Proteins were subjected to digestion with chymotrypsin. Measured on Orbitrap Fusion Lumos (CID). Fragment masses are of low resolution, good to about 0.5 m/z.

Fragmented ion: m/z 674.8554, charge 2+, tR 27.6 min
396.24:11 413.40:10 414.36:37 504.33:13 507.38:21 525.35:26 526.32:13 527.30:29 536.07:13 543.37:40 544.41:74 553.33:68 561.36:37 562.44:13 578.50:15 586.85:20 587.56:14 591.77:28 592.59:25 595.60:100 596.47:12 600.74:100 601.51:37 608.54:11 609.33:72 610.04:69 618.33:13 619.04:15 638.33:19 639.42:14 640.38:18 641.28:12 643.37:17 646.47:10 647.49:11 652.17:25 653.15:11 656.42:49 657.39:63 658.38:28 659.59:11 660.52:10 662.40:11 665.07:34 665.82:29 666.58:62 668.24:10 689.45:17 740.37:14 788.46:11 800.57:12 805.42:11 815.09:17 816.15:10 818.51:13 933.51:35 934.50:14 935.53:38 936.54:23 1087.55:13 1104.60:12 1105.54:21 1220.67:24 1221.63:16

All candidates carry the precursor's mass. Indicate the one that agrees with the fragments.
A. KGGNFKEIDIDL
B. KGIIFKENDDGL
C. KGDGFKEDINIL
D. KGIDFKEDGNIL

Answer: D (KGIDFKEDGNIL).

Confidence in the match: 0.99
What each peak is: 396.24 = b(4)-H2O, 414.36 = b(4), 543.37 = b(5)-H2O, 561.36 = b(5), 562.44 = b(5) 13C, 609.33 = b(11)++, 643.37 = y(6)-NH3, 689.45 = b(6), 788.46 = y(7), 818.51 = b(7), 933.51 = b(8), 934.50 = b(8) 13C, 935.53 = y(8), 936.54 = y(8) 13C, 1087.55 = b(10)-NH3, 1104.60 = b(10), 1220.67 = y(11), 1221.63 = y(11) 13C